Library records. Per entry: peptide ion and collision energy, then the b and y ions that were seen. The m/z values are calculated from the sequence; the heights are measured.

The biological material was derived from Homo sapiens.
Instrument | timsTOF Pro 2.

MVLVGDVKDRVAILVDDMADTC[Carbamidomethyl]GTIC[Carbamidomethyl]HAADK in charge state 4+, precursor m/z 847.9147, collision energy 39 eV
m/z = 344.200; y = 41; ion = b3,
m/z = 443.269; y = 53; ion = b4,
m/z = 541.273; y = 45; ion = y5,
m/z = 557.308; y = 53; ion = b10^2,
m/z = 674.785; y = 100; ion = y12^2,
m/z = 710.303; y = 38; ion = y13^2,
m/z = 755.445; y = 58; ion = b14^2,
m/z = 814.388; y = 36; ion = y7,
m/z = 920.006; y = 51; ion = b17^2,
m/z = 972.457; y = 63; ion = y9,
m/z = 985.526; y = 76; ion = b18^2,
m/z = 1424.689; y = 47; ion = b26^2,
m/z = 1473.691; y = 46; ion = y27^2

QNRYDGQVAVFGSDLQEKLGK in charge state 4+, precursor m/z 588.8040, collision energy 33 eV
m/z = 399.210; y = 33; ion = b3,
m/z = 431.694; y = 20; ion = b7^2,
m/z = 445.313; y = 32; ion = y4,
m/z = 481.228; y = 25; ion = b8^2,
m/z = 516.747; y = 28; ion = b9^2,
m/z = 537.793; y = 40; ion = y10^2,
m/z = 566.281; y = 46; ion = b10^2,
m/z = 574.356; y = 100; ion = y5,
m/z = 611.327; y = 58; ion = y11^2,
m/z = 660.862; y = 29; ion = y12^2,
m/z = 677.300; y = 24; ion = b5,
m/z = 696.380; y = 45; ion = y13^2,
m/z = 702.414; y = 21; ion = y6,
m/z = 734.322; y = 20; ion = b6,
m/z = 745.914; y = 36; ion = y14^2,
m/z = 815.499; y = 50; ion = y7,
m/z = 862.380; y = 43; ion = b7,
m/z = 930.525; y = 52; ion = y8,
m/z = 961.449; y = 34; ion = b8,
m/z = 1017.557; y = 19; ion = y9,
m/z = 1032.486; y = 41; ion = b9,
m/z = 1055.550; y = 23; ion = y19^2,
m/z = 1074.579; y = 37; ion = y10,
m/z = 1131.554; y = 31; ion = b10,
m/z = 1221.647; y = 46; ion = y11,
m/z = 1320.716; y = 10; ion = y12

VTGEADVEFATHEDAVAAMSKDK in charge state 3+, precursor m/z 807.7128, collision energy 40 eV
m/z = 387.187; y = 72; ion = b4,
m/z = 458.225; y = 71; ion = b5,
m/z = 573.251; y = 66; ion = b6,
m/z = 608.307; y = 18; ion = y5,
m/z = 651.311; y = 90; ion = y12^2,
m/z = 672.320; y = 48; ion = b7,
m/z = 679.344; y = 79; ion = y6,
m/z = 737.354; y = 51; ion = y14^2,
m/z = 750.381; y = 24; ion = y7,
m/z = 751.326; y = 100; ion = b14^2,
m/z = 801.362; y = 78; ion = b8,
m/z = 810.888; y = 78; ion = y15^2,
m/z = 875.409; y = 89; ion = y16^2,
m/z = 920.487; y = 87; ion = y9,
m/z = 924.943; y = 68; ion = y17^2,
m/z = 982.457; y = 50; ion = y18^2,
m/z = 1017.975; y = 91; ion = y19^2,
m/z = 1019.468; y = 92; ion = b10,
m/z = 1035.514; y = 36; ion = y10,
m/z = 1082.497; y = 57; ion = y20^2,
m/z = 1111.008; y = 42; ion = y21^2,
m/z = 1161.531; y = 69; ion = y22^2,
m/z = 1164.557; y = 73; ion = y11,
m/z = 1301.615; y = 50; ion = y12,
m/z = 1501.644; y = 49; ion = b14

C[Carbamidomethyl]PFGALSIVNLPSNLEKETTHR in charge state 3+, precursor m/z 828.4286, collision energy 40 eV
m/z = 258.091; y = 58; ion = b2,
m/z = 405.159; y = 15; ion = b3,
m/z = 413.226; y = 22; ion = y3,
m/z = 450.730; y = 21; ion = y7^2,
m/z = 462.181; y = 17; ion = b4,
m/z = 533.218; y = 25; ion = b5,
m/z = 564.294; y = 48; ion = y9^2,
m/z = 643.316; y = 28; ion = y5,
m/z = 646.302; y = 63; ion = b6,
m/z = 656.336; y = 29; ion = y11^2,
m/z = 733.334; y = 40; ion = b7,
m/z = 819.434; y = 79; ion = y14^2,
m/z = 846.418; y = 58; ion = b8,
m/z = 875.976; y = 55; ion = y15^2,
m/z = 900.453; y = 5; ion = y7,
m/z = 919.492; y = 14; ion = y16^2,
m/z = 976.034; y = 57; ion = y17^2,
m/z = 985.506; y = 35; ion = b18^2,
m/z = 1013.537; y = 40; ion = y8,
m/z = 1040.063; y = 39; ion = y19^2,
m/z = 1059.529; y = 40; ion = b10,
m/z = 1113.598; y = 100; ion = y20^2,
m/z = 1127.580; y = 35; ion = y9,
m/z = 1172.613; y = 39; ion = b11,
m/z = 1214.612; y = 38; ion = y10,
m/z = 1311.665; y = 5; ion = y11,
m/z = 1538.792; y = 30; ion = y13